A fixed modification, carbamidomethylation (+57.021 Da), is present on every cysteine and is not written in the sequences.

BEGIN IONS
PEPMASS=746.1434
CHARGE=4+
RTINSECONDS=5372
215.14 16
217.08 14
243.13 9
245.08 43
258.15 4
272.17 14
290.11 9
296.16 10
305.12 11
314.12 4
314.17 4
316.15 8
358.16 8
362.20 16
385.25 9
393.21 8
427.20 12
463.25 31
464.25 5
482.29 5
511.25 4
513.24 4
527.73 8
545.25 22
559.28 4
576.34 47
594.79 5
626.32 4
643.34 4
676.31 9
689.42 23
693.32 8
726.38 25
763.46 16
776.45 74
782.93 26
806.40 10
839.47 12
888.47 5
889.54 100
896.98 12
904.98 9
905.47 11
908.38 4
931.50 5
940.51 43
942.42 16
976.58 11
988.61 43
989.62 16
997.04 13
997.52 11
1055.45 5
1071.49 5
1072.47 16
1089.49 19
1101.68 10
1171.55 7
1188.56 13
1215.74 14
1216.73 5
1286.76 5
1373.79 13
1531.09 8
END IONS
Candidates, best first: {"ELANTQNGNFVYSGLSANLVLSLLTSGAK": 0.99}
Modifications: none; Theoretical neutral mass: 2980.5506 Da; Matched intensity: 54%; Protein match: Serpin domain-containing protein (PSYICH_LOCUS5974, A0A9P0CSX8); Protein positions: 41-69; Protein's organism: Psylliodes chrysocephalus; Measured neutral mass: 2980.544 Da; Residues the ladder does not order: E1-L2, N4-N9, Y12-L15, S26-K29
Peak assignments: 215.14 [a2], 243.13 [b2], 258.15 [y3-NH3], 296.16 [b3-H2O], 314.17 [b3], 362.20 [y4], 463.25 [y5], 511.25 [b5-H2O], 576.34 [y6], 689.42 [y7], 763.46 [y16-H2O^2], 776.45 [y8], 889.54 [y9], 942.42 [b9], 988.61 [y10], 1071.49 [b10-H2O], 1072.47 [b10-NH3], 1089.49 [b10], 1101.68 [y11], 1171.55 [b11-NH3], 1188.56 [b11], 1215.74 [y12], 1286.76 [y13], 1373.79 [y14]

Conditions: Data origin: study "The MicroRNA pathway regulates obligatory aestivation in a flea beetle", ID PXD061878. The sample derives from Psylliodes chrysocephalus. Recorded for this sample: material: whole body, adult females (pool of 4). The proteins underwent trypsin digestion. Fragment spectra were generated by HCD and measured on Q Exactive.